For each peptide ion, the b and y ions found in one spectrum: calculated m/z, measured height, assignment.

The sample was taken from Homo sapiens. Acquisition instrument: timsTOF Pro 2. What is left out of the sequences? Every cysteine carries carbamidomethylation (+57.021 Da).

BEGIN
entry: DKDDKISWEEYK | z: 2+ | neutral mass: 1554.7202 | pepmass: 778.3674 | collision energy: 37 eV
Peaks
[310.176,49] [y2] [359.156,100] [b3] [602.278,12] [b5] [754.341,25] [y5] [841.373,10] [y6]
[988.473,24] [b8] [1246.559,25] [b10] [1312.606,10] [y10] [1409.622,12] [b11]
END

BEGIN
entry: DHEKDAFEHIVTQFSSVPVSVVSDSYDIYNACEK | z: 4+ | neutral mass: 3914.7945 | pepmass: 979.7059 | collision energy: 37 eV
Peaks
[253.093,18] [b2] [382.136,8] [b3] [436.186,65] [y3] [507.223,75] [y4] [611.778,100] [b10^2]
[621.266,52] [y5] [625.258,37] [b5] [631.772,53] [y10^2] [661.312,52] [b11^2] [732.801,30] [y12^2]
[775.865,43] [b13^2] [782.335,46] [y13^2] [784.329,79] [y6] [831.869,66] [y14^2] [849.400,17] [b14^2]
[875.385,45] [y15^2] [897.413,23] [y7] [936.432,20] [b16^2] [973.446,52] [y17^2] [985.966,52] [b17^2]
[1012.440,78] [y8] [1022.980,23] [y18^2] [1084.026,57] [b19^2] [1109.465,9] [b9] [1127.542,43] [b20^2]
[1175.504,22] [y9] [1177.077,52] [b21^2] [1222.549,31] [b10] [1226.611,69] [b22^2] [1262.536,25] [y10]
[1270.127,28] [b23^2] [1321.617,17] [b11] [1327.640,41] [b24^2] [1371.156,9] [b25^2] [1377.563,8] [y11]
[1464.595,42] [y12] [1510.201,39] [b27^2] [1550.723,8] [b13] [1563.663,9] [y13]
END

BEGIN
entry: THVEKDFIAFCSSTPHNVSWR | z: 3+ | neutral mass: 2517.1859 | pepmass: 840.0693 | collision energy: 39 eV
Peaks
[239.114,51] [b2] [338.182,52] [b3] [429.211,21] [b7^2] [448.230,67] [y3] [467.225,23] [b4]
[498.754,50] [y8^2] [542.270,26] [y9^2] [547.299,48] [y4] [585.786,30] [y10^2] [594.806,23] [b10^2]
[661.342,39] [y5] [665.802,36] [y11^2] [710.347,41] [b6] [718.337,10] [b12^2] [739.336,45] [y12^2]
[774.854,41] [y13^2] [798.401,10] [y6] [831.396,100] [y14^2] [895.453,11] [y7] [904.930,10] [y15^2]
[962.444,10] [y16^2] [970.499,33] [b8] [986.455,10] [b17^2] [1026.491,12] [y17^2] [1041.536,57] [b9]
[1083.533,21] [y9] [1091.013,54] [y18^2] [1140.547,62] [y19^2] [1170.565,12] [y10] [1188.605,51] [b10]
[1330.596,29] [y11]
END

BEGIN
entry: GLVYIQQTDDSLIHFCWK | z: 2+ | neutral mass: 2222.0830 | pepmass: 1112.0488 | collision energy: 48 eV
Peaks
[270.181,59] [b3] [333.192,28] [y2] [433.245,100] [b4] [493.223,39] [y3] [546.329,32] [b5]
[640.291,59] [y4] [674.387,48] [b6] [777.350,57] [y5] [802.446,28] [b7] [890.434,26] [y6]
[1003.518,28] [y7] [1018.520,61] [b9] [1090.550,46] [y8] [1133.547,37] [b10] [1205.577,13] [y9]
[1220.579,14] [b11] [1333.663,25] [b12] [1421.652,11] [y11] [1446.747,32] [b13] [1549.710,11] [y12]
[1583.806,39] [b14] [1677.769,13] [y13]
END

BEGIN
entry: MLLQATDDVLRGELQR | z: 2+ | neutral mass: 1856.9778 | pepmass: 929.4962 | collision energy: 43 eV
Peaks
[245.132,16] [b2] [416.262,15] [y3] [557.312,100] [b5] [602.326,43] [y5] [888.413,34] [b8]
[970.579,62] [y8] [1256.667,16] [b11] [1301.681,40] [y11] [1313.688,97] [b12] [1442.731,60] [b13]
[1683.873,16] [b15]
END

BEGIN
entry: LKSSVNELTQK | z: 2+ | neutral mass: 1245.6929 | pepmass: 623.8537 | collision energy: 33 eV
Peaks
[329.218,15] [b3] [376.219,100] [y3] [489.303,21] [y4] [618.346,52] [y5] [831.457,40] [y7]
[972.536,66] [b9] [1005.521,78] [y9]
END